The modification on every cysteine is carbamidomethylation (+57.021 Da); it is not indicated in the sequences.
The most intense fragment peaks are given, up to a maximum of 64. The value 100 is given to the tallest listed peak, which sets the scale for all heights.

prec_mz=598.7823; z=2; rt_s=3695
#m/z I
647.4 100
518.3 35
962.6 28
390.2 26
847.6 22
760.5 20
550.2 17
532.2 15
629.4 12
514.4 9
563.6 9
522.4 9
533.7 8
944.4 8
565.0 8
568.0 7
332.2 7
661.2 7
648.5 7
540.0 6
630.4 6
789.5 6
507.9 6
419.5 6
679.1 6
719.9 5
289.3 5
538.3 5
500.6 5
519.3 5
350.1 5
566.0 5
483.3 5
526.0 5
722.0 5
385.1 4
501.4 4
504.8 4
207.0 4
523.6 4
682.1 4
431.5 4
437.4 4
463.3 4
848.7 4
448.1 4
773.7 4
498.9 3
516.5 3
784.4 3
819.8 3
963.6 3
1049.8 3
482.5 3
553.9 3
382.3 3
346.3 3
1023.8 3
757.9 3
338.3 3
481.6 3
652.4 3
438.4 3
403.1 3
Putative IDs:
1. FSDSLEQTNR | secure
Mods: none; Formula: C49H77N15O20; Calculated mass: 1195.5469 Da; Intensity explained: 62%; Source protein: Reticulon (RTN4, F1N405); Taxon: Bos taurus; Termini: one end was not made by the enzyme; Residues whose order the peaks leave open: F1-S2, N9-R10
Labelled peaks: y2 (289.3) | y3 (390.2) | y4 (518.3) | y5 (647.4) | y6 (760.5) | y7 (847.6) | y8 (962.6) | b3 (350.1) | b5 (550.2) | y5-H2O (629.4) | y8-H2O (944.4) | b3-H2O (332.2) | b5-H2O (532.2) | b7-H2O (789.5) | a5 (522.4) | y4 iso1 (519.3) | y5 iso1 (648.5) | y7 iso1 (848.7) | y8 iso1 (963.6)

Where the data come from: Taxon: Bos taurus. Conditions of this sample: material: brain cortex; health: healthy; treatment: adult (7-12 years). The protease used was trypsin. These are CID spectra acquired on LTQ Orbitrap. Fragment m/z values are accurate only to about 0.5.